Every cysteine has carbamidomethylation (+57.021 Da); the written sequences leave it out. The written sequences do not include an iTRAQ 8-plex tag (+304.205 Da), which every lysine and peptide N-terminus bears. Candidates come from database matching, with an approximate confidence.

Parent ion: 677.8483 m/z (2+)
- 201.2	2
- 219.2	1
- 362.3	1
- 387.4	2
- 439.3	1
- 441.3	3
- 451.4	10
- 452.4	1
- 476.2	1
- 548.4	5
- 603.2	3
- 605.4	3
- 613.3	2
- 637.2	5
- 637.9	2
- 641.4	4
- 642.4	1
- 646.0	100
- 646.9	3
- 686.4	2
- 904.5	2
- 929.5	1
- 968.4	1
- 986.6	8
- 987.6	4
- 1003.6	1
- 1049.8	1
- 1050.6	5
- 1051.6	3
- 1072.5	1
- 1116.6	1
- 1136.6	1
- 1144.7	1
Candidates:
1. GNEM(ox)SEVLR, 90%
Modified residues: oxidation on M4; Chemical formula: C48[13C]7H95N16[15N]O20S; Theoretical neutral mass: 1353.6865 Da; Explained intensity: 7%; Backbone bonds with an ion: 2 of 8; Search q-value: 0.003; Source protein: V-type proton ATPase catalytic subunit A (Atp6v1a, A0A1W2Q641); Location: 327-335; Residues whose order the peaks leave open: G1-E3, S5-R9
Ions assigned:
- 201.2	2 unassigned
- 219.2	1 unassigned
- 362.3	1 unassigned
- 387.4	2 unassigned
- 439.3	1 unassigned
- 441.3	3 unassigned
- 451.4	10 unassigned
- 452.4	1 unassigned
- 476.2	1 unassigned
- 548.4	5 unassigned
- 603.2	3 y5
- 605.4	3 b3
- 613.3	2 unassigned
- 637.2	5 unassigned
- 637.9	2 unassigned
- 641.4	4 unassigned
- 642.4	1 unassigned
- 646.0	100 unassigned
- 646.9	3 unassigned
- 686.4	2 unassigned
- 904.5	2 unassigned
- 929.5	1 unassigned
- 968.4	1 unassigned
- 986.6	8 unassigned
- 987.6	4 unassigned
- 1003.6	1 unassigned
- 1049.8	1 unassigned
- 1050.6	5 b7-NH3
- 1051.6	3 b7-NH3 13C
- 1072.5	1 unassigned
- 1116.6	1 unassigned
- 1136.6	1 unassigned
- 1144.7	1 unassigned

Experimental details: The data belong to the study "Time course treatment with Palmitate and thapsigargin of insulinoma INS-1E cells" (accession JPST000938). The sample derives from Rattus rattus. Recorded for this sample: material: INS-1E insulinoma cells; strain: INS-1E. Digestion: trypsin. Fragment spectra were generated by CID and measured on LTQ Orbitrap Velos. Low-resolution MS/MS; allow 0.5 m/z on fragment masses.